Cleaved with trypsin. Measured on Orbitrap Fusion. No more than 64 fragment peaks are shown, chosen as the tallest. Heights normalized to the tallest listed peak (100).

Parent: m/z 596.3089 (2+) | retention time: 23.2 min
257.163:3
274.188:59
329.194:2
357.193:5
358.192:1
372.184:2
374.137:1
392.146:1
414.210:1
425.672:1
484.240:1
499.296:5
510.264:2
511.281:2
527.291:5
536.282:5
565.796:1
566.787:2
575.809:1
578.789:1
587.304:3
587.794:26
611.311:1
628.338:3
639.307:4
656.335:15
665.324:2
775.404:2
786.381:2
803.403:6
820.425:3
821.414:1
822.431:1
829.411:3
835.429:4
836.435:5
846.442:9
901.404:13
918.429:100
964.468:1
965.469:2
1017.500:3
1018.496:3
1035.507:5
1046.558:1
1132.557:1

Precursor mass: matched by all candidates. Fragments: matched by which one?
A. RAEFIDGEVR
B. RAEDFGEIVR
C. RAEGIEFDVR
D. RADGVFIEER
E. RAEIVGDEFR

RAEGIEFDVR (C). Count of matched b and y ions: 7 for A, 7 for B, 12 for C, 3 for D and 5 for E.

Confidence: 99%
Matched peaks:
| m/z | ion |
|---|---|
| 257.163 | y2-NH3 |
| 274.188 | y2 |
| 329.194 | a3 |
| 372.184 | y3-NH3 |
| 374.137 | int(EFD-H2O) |
| 392.146 | int(EFD) |
| 414.210 | b4 |
| 499.296 | a5 |
| 510.264 | b5-NH3 |
| 527.291 | b5 |
| 536.282 | y4 |
| 587.304 | prec-H2O^2+ |
| 587.794 | prec-NH3^2+ |
| 628.338 | a6 |
| 639.307 | b6-NH3 |
| 656.335 | b6 |
| 665.324 | y5 |
| 775.404 | a7 |
| 786.381 | b7-NH3 |
| 803.403 | b7 |
| 835.429 | y7 |
| 836.435 | y7 isotope |
| 901.404 | b8-NH3 |
| 918.429 | b8 |
| 964.468 | y8 |
| 1017.500 | b9 |
| 1018.496 | b9 isotope |
| 1035.507 | y9 |